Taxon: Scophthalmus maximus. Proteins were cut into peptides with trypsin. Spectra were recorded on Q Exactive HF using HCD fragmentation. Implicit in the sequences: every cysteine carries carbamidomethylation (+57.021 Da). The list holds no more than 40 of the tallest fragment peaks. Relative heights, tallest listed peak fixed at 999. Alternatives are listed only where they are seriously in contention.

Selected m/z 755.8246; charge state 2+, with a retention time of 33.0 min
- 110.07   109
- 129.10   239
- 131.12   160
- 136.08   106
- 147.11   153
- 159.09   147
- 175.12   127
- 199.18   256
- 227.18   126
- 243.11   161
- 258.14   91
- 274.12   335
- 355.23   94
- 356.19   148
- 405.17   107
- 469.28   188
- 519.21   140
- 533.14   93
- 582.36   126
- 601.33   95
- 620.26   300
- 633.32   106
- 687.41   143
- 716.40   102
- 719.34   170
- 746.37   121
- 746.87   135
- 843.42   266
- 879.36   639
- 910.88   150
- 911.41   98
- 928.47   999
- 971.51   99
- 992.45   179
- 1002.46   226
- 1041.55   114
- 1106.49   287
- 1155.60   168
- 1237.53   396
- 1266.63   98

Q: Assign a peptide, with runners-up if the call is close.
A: LCMNICVGESGDR
Probability correct: 0.99

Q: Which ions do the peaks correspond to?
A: 175.12 = y1 | 620.26 = y6 | 719.34 = y7 | 879.36 = y8 | 992.45 = y9 | 1106.49 = y10 | 1237.53 = y11 | 274.12 = b2 | 405.17 = b3 | 519.21 = b4
Likely interfering peptide: IIQNLPDNDLVQK/2 at m/z 755.42, with 147.11 = y1 | 227.18 = b2 | 355.23 = b3 | 469.28 = b4 | 582.36 = b5 | 716.40 = y6 | 928.47 = y8 | 1155.60 = y10